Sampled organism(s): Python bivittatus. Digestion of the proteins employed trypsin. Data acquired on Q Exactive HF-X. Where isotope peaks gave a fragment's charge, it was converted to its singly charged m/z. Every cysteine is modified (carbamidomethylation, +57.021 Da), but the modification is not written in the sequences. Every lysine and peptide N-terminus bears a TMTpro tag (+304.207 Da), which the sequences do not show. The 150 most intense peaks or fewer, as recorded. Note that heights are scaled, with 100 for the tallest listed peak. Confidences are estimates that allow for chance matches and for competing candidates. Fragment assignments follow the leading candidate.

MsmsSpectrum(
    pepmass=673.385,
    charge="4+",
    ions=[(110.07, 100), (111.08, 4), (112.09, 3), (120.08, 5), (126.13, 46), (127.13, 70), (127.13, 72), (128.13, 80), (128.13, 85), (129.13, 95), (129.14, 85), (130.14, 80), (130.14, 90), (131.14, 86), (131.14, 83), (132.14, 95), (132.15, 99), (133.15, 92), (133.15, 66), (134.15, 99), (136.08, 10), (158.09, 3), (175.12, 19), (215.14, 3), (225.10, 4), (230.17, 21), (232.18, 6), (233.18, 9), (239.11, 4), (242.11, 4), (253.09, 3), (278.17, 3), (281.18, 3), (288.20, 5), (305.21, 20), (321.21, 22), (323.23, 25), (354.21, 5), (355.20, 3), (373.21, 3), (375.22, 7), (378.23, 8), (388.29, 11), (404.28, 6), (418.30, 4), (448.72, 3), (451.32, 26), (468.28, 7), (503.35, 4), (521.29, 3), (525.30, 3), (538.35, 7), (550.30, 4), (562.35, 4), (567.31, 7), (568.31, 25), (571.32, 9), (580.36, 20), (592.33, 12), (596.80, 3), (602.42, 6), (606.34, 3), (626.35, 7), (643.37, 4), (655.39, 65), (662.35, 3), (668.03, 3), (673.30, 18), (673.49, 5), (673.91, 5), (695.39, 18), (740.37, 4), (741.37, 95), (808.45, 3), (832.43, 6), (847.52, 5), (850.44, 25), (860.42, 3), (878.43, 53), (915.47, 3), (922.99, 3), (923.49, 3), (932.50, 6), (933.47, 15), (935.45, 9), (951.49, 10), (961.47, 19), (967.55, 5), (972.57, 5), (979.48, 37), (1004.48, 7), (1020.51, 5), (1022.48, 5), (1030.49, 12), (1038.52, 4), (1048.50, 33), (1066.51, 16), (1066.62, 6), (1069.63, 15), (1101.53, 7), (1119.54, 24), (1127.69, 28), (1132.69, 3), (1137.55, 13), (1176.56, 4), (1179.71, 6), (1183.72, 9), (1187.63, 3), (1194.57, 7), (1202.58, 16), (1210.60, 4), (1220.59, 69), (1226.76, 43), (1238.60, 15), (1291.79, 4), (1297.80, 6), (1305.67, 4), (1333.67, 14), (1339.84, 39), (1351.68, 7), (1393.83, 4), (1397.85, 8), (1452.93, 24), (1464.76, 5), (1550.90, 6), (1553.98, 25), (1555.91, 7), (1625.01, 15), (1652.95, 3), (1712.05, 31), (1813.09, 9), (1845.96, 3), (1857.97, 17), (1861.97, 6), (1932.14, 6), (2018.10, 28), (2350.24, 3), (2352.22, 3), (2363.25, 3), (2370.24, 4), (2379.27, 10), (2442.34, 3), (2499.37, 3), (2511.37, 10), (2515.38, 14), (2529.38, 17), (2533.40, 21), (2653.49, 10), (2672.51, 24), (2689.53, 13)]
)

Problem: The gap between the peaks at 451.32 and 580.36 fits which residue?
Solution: The residue mass of glutamate (E) is 129.04, which matches the gap of 129.04.

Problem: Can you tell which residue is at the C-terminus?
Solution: Lysine, written K.

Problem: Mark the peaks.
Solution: y1 +K = 451.32, y2 +E = 580.36, y3 +D = 695.39, y4 +K = 1127.69, y5 +V = 1226.76, y6 +I = 1339.84, y7 +L = 1452.93, y8 +T = 1553.98, y9 +A = 1625.01, y10 +S = 1712.05, y11 +T = 1813.09, b1 +Y = 468.28, b2 +G = 525.30, b3 +T = 626.35, b4 +D = 741.37, b5 +H = 878.43, b6 +T = 979.48, b7 +S = 1066.51, b8 +A = 1137.55, b9 +T = 1238.60, b10 +L = 1351.68, b11 +I = 1464.76, y2-H2O = 562.35, y10-H2O 2+ = 847.52, y12-H2O = 1932.14, b5-H2O = 860.42, b6-H2O = 961.47, b7-H2O = 1048.50, b8-H2O = 1119.54, b9-H2O = 1220.59, b10-H2O = 1333.67, a5 = 850.44, a6 = 951.49, a7 = 1038.52, a9 = 1210.60, int TL = 215.14, int DH-CO = 225.10, int HT = 239.11, int DH = 253.09, int SATL = 373.21, imm H = 110.07, imm Y = 136.08, tag ion = 305.21, tag reporter = 126.13, tag reporter = 127.13, tag reporter = 127.13, tag reporter = 128.13, tag reporter = 128.13, tag reporter = 129.13, tag reporter = 129.14, tag reporter = 130.14, tag reporter = 130.14, tag reporter = 131.14, tag reporter = 131.14, tag reporter = 132.14, tag reporter = 132.15, tag reporter = 133.15, tag reporter = 133.15, tag reporter = 134.15, imm H 13C = 111.08

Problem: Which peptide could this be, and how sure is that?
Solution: YGTDHTSATLIVKDEK, very high